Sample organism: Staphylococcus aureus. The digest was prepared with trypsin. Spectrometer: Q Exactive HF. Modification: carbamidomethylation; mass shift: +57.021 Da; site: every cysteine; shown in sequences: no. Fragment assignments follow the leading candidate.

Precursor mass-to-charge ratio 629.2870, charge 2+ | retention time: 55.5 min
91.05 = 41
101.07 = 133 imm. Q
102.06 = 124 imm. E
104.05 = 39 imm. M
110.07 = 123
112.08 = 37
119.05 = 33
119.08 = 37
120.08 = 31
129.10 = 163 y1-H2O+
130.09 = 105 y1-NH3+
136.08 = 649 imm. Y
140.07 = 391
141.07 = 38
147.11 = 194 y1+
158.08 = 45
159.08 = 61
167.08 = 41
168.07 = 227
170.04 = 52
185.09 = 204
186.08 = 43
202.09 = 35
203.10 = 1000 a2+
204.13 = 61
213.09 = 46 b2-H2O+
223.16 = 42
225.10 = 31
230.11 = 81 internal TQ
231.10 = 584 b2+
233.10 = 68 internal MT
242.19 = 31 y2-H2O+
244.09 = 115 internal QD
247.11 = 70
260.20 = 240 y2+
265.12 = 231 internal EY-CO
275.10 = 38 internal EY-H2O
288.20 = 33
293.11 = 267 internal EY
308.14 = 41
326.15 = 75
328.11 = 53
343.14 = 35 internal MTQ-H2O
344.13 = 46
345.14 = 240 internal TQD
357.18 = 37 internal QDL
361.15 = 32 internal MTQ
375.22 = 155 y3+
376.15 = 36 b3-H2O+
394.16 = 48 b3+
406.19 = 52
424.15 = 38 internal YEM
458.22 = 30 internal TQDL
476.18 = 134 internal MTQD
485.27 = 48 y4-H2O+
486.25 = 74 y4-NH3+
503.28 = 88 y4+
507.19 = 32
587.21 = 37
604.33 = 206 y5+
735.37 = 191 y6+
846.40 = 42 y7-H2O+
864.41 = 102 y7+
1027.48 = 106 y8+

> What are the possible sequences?
TEYEMTQDLK - high

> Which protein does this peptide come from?
CTP synthase (pyrG, P65923), residues 213 to 222.